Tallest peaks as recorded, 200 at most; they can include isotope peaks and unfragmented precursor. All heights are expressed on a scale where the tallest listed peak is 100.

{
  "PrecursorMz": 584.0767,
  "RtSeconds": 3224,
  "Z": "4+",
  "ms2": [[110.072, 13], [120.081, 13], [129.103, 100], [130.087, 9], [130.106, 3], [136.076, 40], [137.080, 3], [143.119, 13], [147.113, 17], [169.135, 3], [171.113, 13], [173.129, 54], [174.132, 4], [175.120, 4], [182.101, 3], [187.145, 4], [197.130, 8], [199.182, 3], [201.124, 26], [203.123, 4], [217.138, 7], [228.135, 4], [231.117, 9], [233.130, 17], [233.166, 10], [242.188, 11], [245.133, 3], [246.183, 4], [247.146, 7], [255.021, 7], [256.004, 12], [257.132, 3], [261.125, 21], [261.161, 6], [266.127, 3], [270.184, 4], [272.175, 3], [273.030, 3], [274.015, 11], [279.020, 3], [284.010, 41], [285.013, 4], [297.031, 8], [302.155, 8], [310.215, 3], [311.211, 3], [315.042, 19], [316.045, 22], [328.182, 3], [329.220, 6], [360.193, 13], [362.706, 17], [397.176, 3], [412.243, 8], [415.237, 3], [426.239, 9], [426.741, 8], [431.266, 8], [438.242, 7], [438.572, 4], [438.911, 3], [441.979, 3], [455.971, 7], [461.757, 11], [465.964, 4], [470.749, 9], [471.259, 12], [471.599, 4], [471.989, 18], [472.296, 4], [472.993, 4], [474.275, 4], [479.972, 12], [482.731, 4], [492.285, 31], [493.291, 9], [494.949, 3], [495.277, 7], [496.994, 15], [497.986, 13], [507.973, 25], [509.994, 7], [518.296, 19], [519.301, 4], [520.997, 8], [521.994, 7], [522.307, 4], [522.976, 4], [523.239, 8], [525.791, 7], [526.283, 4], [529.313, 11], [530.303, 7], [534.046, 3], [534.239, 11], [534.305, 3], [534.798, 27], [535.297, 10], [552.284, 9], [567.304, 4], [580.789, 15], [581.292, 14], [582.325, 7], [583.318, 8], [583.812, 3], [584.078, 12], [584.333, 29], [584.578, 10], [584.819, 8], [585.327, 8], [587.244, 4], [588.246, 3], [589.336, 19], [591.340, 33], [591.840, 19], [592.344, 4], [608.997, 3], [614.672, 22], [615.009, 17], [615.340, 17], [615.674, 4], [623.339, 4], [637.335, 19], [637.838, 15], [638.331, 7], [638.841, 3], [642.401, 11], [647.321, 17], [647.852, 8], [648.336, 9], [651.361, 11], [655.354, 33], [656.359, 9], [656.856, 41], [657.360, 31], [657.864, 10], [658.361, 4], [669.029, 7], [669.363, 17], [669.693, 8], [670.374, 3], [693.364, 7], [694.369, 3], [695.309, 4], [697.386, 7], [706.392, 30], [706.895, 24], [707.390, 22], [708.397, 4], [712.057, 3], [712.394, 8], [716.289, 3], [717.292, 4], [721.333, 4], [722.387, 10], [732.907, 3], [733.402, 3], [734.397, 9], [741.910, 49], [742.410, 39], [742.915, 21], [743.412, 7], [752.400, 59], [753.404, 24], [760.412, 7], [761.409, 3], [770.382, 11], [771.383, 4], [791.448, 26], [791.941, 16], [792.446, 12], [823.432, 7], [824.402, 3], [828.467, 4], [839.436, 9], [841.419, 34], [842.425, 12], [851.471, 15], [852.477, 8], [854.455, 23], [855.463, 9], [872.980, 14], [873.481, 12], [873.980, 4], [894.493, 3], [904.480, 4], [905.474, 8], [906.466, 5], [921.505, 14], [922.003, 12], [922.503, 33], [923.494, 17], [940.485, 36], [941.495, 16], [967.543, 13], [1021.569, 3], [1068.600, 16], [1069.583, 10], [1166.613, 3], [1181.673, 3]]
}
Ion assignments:
147.113	y1 +K
246.183	y2 +V
431.266	y4 +GQ
518.296	y5 +S
655.354	y6 +H
328.182	y6²⁺
770.382	y7 +D
841.419	y8 +A
940.485	y9 +V
470.749	y9²⁺
534.798	y10²⁺ +K
1181.673	y11 +L
591.340	y11²⁺
656.856	y12²⁺ +M
438.242	y12³⁺
706.392	y13²⁺ +V
471.259	y13³⁺
741.910	y14²⁺ +A
494.949	y14³⁺
791.448	y15²⁺ +V
872.980	y16²⁺ +Y
582.325	y16³⁺
921.505	y17²⁺ +P
614.672	y17³⁺
669.029	y18³⁺ +Y
534.046	y19⁴⁺ +K
201.124	b2 +SL
329.220	b3 +K
492.285	b4 +Y
589.336	b5 +P
752.400	b6 +Y
851.471	b7 +V
426.239	b7²⁺
922.503	b8 +A
461.757	b8²⁺
1021.569	b9 +V
129.103	y1-H2O
130.087	y1-NH3
824.402	y8-NH3
525.791	y10-H2O²⁺
526.283	y10-NH3²⁺
647.852	y12-H2O²⁺
697.386	y13-H2O²⁺
732.907	y14-H2O²⁺
733.402	y14-NH3²⁺
311.211	b3-H2O
474.275	b4-H2O
734.397	b6-H2O
905.474	b8-NH3
173.129	a2
584.078	p⁴⁺
143.119	internal-VA-CO
171.113	internal-VA
203.123	internal-VM-CO
217.138	internal-ML-CO
228.135	internal-QV
231.117	internal-VM
233.130	internal-YP-CO
242.188	internal-LK
245.133	internal-ML
261.125	internal-YP
270.184	internal-VAV
302.155	internal-AVM
360.193	internal-PYV
415.237	internal-AVML
472.296	internal-VMLK
530.303	internal-PYVAV
552.284	internal-KYPY
110.072	immonium H
136.076	immonium Y
130.106	y1-H2O 13C
137.080	immonium Y 13C
174.132	a2 13C
426.741	b7²⁺ 13C
438.572	y12³⁺ 13C
438.911	y12³⁺ 13C2
493.291	b4 13C
519.301	y5 13C
535.297	y10²⁺ 13C
584.333	p⁴⁺ 13C
591.840	y11²⁺ 13C
592.344	y11²⁺ 13C2
615.009	y17³⁺ 13C
615.340	y17³⁺ 13C2
615.674	y17³⁺ 13C3
656.359	y6 13C
657.360	y12²⁺ 13C
657.864	y12²⁺ 13C2
658.361	y12²⁺ 13C3
706.895	y13²⁺ 13C
707.390	y13²⁺ 13C2
742.410	y14²⁺ 13C
742.915	y14²⁺ 13C2
743.412	y14²⁺ 13C3
753.404	b6 13C
771.383	y7 13C
842.425	y8 13C
852.477	b7 13C
873.481	y16²⁺ 13C
873.980	y16²⁺ 13C2
922.003	y17²⁺ 13C
941.495	y9 13C
Peptide call: SLKYPYVAVMLKVADHSGQVK
Estimated confidence: 99%
Modifications: none
Molecular formula: C107H173N27O29S
Mass error: +7.0 ppm
Backbone bonds with an ion: 18 of 20
Source protein: COMM domain-containing protein 6 (COMMD6, Q7Z4G1)
Location: 37-57
Residues the ladder does not order: S1-L2, G18-Q19

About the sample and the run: The specimen is from Homo sapiens. The digest was prepared with trypsin. Peptides were fragmented with HCD.